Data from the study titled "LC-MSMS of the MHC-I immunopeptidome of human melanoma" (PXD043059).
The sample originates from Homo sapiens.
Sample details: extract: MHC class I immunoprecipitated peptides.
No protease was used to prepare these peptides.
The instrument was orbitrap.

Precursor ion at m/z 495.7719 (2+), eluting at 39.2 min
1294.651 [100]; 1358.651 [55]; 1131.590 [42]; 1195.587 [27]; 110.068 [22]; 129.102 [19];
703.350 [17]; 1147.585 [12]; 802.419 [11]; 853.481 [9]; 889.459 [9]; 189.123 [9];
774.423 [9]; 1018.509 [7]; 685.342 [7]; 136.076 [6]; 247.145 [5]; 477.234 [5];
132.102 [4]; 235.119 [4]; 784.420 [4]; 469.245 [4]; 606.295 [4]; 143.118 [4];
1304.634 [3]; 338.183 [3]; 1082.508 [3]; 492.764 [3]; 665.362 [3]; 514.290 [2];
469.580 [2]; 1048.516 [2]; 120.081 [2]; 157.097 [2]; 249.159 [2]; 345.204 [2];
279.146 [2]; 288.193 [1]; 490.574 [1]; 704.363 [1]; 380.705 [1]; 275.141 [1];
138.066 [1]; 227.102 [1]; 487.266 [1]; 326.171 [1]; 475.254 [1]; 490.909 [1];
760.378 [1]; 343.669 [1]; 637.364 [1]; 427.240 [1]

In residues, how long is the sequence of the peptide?
Residue count: 9.

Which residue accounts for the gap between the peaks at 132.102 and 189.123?
A difference of 57.021 is observed; it matches glycine (G), residue mass 57.021.

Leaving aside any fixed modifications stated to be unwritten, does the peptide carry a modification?
None.

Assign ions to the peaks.
132.102: y(1)
189.123: y(2)
235.119: b(2)
279.146: b(5)-17^2+
288.193: y(3)
343.669: b(6)-17^2+
345.204: b(3)-18
427.240: y(8)^2+
487.266: precursor-17^2+
514.290: y(5)
685.342: b(6)-18
703.350: b(6)
774.423: a(7)
784.420: b(7)-18
802.419: b(7)
853.481: y(8)

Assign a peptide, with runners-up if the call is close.
HPKNPEVGL (firm)

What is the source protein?
Bifunctional glutamate/proline--tRNA ligase (EPRS1, P07814), residues 533 to 541.

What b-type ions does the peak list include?
b2, b6 and b7.

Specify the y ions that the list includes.
y1, y2, y3, y5 and y8.

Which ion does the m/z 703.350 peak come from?
m/z 703.350 corresponds to b(6), i.e. the first 6 residues (HPKNPE), charge 1+.